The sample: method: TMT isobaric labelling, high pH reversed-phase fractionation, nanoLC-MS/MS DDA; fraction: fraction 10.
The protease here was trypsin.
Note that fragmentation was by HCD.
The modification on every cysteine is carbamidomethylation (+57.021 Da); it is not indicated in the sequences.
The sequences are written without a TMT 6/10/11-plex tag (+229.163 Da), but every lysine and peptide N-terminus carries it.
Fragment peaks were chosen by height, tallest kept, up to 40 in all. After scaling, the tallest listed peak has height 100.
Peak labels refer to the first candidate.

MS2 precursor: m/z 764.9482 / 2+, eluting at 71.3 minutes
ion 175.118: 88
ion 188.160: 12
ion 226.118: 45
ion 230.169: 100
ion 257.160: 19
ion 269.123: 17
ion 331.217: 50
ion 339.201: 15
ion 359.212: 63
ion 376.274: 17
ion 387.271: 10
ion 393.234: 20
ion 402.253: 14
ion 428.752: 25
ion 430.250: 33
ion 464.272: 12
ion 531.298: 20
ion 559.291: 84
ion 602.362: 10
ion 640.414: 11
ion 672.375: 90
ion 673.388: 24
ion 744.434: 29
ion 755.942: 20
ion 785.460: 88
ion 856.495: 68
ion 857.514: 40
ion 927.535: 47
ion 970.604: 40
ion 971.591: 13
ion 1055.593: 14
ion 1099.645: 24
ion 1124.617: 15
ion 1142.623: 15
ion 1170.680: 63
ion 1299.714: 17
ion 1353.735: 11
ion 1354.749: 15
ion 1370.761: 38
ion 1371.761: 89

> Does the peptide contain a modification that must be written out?
None.

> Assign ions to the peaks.
whole tag at 230.169, b4 at 672.375, y1 at 175.118, b5 at 785.460, b3 at 559.291, b6 at 856.495, y11 at 1170.680, b1 at 359.212, a1 at 331.217, b7 at 927.535, y9 at 970.604, y8 at 857.514, b2 at 430.250, y7 at 744.434, y10 at 1099.645, a3 at 531.298, precursor-H2O(2+) at 755.942, y2-NH3 at 257.160, b9-H2O at 1124.617, b9 at 1142.623, a2 at 402.253, b8 at 1055.593, y5 at 602.362, y3 at 387.271

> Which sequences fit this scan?
  EAELLAAQSLVR, 0.99

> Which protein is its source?
Huntingtin-interacting protein 1-related protein (Hip1r, Q9JKY5, Mus musculus), residues 567 to 578.